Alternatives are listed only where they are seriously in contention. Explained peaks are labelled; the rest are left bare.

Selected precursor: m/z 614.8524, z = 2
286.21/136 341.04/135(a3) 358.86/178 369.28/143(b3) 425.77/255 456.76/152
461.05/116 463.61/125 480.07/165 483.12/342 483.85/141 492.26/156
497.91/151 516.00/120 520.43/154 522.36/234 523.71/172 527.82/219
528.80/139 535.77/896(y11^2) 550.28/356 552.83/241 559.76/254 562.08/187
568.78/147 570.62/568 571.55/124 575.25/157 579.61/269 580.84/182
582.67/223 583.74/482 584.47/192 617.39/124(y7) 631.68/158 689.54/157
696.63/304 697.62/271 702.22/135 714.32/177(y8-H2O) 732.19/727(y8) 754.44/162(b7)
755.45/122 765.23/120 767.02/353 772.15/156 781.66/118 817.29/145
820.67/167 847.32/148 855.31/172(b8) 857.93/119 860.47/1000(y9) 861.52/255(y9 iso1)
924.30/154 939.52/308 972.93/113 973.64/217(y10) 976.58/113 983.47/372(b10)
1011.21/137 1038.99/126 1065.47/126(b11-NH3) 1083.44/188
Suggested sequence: (+57.02)-TPIKDAATGAVK 90%
Theoretical neutral mass: 1227.6823 Da
Mass error: +6.5 ppm
Bonds covered: 8 of 11
Protein's organism: Mus musculus
Order not shown by the fragments: G9-A10, V11-K12

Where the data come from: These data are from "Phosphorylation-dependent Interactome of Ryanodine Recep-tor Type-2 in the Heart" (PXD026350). The specimen is from Mus musculus. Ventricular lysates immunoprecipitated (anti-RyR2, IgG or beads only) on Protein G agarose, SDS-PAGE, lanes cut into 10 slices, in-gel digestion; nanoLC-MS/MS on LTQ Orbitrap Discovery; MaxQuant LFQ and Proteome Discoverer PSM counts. The sample was digested using trypsin. The spectra come from LTQ Orbitrap Discovery, and fragmentation was by CID. The fragment scans are low resolution (about ±0.5 m/z).